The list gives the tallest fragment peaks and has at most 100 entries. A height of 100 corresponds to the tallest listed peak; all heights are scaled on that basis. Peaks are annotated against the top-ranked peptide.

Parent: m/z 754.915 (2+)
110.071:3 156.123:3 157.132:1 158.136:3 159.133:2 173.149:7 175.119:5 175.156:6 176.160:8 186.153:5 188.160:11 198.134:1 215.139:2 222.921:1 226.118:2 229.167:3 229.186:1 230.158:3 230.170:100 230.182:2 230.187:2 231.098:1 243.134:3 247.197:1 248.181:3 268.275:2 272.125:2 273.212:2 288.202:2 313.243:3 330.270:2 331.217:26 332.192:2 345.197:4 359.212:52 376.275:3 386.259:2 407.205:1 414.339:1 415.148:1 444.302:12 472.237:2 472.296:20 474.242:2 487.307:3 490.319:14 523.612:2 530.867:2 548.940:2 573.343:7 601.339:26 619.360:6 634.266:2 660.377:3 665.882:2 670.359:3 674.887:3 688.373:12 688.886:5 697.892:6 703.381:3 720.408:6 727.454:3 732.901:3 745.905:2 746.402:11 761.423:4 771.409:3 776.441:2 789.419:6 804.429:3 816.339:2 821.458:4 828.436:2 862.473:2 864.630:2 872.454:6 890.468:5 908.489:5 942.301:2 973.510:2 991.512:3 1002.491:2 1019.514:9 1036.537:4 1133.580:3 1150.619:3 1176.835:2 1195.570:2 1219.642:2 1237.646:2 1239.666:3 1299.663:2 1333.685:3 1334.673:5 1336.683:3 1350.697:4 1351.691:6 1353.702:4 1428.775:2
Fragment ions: y2 = 490.319, y3 = 619.360, y4 = 720.408, y5 = 821.458, y6 = 908.489, y8 = 1150.619, b1 = 359.212, b2 = 472.296, b3 = 601.339, b4 = 688.373, b5 = 789.419, b6 = 890.468, b7 = 1019.514, b8++ = 688.886, y4-NH3 = 703.381, y5-NH3 = 804.429, y8-NH3 = 1133.580, b4-H2O = 670.359, b5-H2O = 771.409, b6-H2O = 872.454, a1 = 331.217, a2 = 444.302, a3 = 573.343, a4 = 660.377, a5 = 761.423, a6 = 862.473, a7 = 991.512, p-H2O++ = 745.905, p-NH3++ = 746.402, LE-CO internal = 215.139, TE internal = 231.098, LE internal = 243.134, EK[TMT6plex] internal = 487.307, whole tag = 230.170
First choice: [TMT6plex]-ELESTTEK[TMT6plex]N
Estimated confidence: 0.99
Calculated monoisotopic mass: 1507.8135 Da | Cleavages seen: 8 of 8 | From protein: 26S proteasome complex subunit SEM1 (KIW84_053341, A0A9D4WSP7) | Position in protein: 65-73 | Measured neutral mass: 1507.815 Da | Order not fixed by the main ion series: none

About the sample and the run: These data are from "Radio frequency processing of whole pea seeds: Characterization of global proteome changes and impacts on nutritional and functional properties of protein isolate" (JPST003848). Sample organism: Lathyrus oleraceus subsp. oleraceus. Sample details: material: seed protein isolate. Proteins were proteolysed with trypsin. Peptides were fragmented with HCD and the spectra were recorded on Q Exactive.